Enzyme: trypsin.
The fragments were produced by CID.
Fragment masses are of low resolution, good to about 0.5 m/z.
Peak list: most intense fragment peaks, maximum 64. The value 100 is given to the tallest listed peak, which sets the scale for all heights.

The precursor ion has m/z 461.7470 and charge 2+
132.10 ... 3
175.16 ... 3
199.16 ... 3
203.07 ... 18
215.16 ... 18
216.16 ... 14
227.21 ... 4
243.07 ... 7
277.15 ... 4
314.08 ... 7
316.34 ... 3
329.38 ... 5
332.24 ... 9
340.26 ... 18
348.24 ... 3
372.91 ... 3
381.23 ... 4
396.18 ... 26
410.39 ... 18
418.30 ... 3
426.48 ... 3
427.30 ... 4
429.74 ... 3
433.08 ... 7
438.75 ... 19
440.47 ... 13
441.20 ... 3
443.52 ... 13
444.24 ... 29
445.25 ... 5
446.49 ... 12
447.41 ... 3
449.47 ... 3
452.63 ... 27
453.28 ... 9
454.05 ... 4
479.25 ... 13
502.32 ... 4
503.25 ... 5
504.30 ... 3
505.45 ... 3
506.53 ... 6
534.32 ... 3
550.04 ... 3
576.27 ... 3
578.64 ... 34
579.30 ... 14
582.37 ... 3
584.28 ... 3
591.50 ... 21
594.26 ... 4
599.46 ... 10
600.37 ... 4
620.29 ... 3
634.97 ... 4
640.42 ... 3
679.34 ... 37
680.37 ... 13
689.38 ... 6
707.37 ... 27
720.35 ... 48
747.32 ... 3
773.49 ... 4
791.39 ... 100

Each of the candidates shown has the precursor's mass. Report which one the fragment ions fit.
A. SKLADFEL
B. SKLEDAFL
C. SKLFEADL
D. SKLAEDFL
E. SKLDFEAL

Selected: E, SKLDFEAL. How many b and y ions match? 8 for A, 8 for B, 9 for C, 8 for D and 14 for E.

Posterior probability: 99%
Annotation: 132.10 (y1) | 203.07 (y2) | 332.24 (y3) | 479.25 (y4) | 594.26 (y5) | 707.37 (y6) | 216.16 (b2) | 444.24 (b4) | 720.35 (b6) | 791.39 (b7) | 396.18 (b7++) | 576.27 (y5-H2O) | 689.38 (y6-H2O) | 199.16 (b2-NH3) | 427.30 (b4-NH3) | 452.63 (parent-H2O++) | 445.25 (b4 13C)